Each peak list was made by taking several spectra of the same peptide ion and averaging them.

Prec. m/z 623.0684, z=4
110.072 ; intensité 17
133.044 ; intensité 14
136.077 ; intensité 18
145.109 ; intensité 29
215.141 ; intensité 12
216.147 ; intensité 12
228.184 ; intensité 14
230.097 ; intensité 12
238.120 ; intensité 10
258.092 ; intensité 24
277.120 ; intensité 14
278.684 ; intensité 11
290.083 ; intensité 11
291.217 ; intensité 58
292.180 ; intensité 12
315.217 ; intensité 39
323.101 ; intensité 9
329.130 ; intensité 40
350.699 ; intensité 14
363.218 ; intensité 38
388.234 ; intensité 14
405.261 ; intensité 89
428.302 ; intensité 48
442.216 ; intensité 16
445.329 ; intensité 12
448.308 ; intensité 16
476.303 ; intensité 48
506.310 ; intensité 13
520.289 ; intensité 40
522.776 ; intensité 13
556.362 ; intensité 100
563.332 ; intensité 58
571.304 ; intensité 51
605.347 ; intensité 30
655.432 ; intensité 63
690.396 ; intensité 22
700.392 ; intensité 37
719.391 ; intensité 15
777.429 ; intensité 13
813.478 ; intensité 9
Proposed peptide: (+144.10)-FAIENNC(+57.02)EILPC(+57.02)ALHGTNK(+144.10)
How sure: high
Elemental formula: C102[13C]6H173N29[15N]2O32S2
Peak assignments:
110.072 ; intensité 17 (immonium H)
133.044 ; intensité 14 (immonium C(cam))
136.077 ; intensité 18 (unassigned)
145.109 ; intensité 29 (cleaved tag)
215.141 ; intensité 12 (unassigned)
216.147 ; intensité 12 (unassigned)
228.184 ; intensité 14 (unassigned)
230.097 ; intensité 12 (internal PC(+57.02)-CO)
238.120 ; intensité 10 (unassigned)
258.092 ; intensité 24 (internal PC(+57.02))
277.120 ; intensité 14 (unassigned)
278.684 ; intensité 11 (unassigned)
290.083 ; intensité 11 (internal C(+57.02)E)
291.217 ; intensité 58 (y1)
292.180 ; intensité 12 (b1)
315.217 ; intensité 39 (unassigned)
323.101 ; intensité 9 (unassigned)
329.130 ; intensité 40 (internal PC(+57.02)A)
350.699 ; intensité 14 (y5++)
363.218 ; intensité 38 (b2)
388.234 ; intensité 14 (y2-NH3)
405.261 ; intensité 89 (y2)
428.302 ; intensité 48 (unassigned)
442.216 ; intensité 16 (internal LPC(+57.02)A)
445.329 ; intensité 12 (unassigned)
448.308 ; intensité 16 (a3)
476.303 ; intensité 48 (b3)
506.310 ; intensité 13 (y3)
520.289 ; intensité 40 (unassigned)
522.776 ; intensité 13 (y8++)
556.362 ; intensité 100 (unassigned)
563.332 ; intensité 58 (y4)
571.304 ; intensité 51 (y9++)
605.347 ; intensité 30 (b4)
655.432 ; intensité 63 (unassigned)
690.396 ; intensité 22 (unassigned)
700.392 ; intensité 37 (y5)
719.391 ; intensité 15 (b5)
777.429 ; intensité 13 (unassigned)
813.478 ; intensité 9 (y6)

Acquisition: Taxon: Plasmodium falciparum. The peptide ions were fragmented by HCD.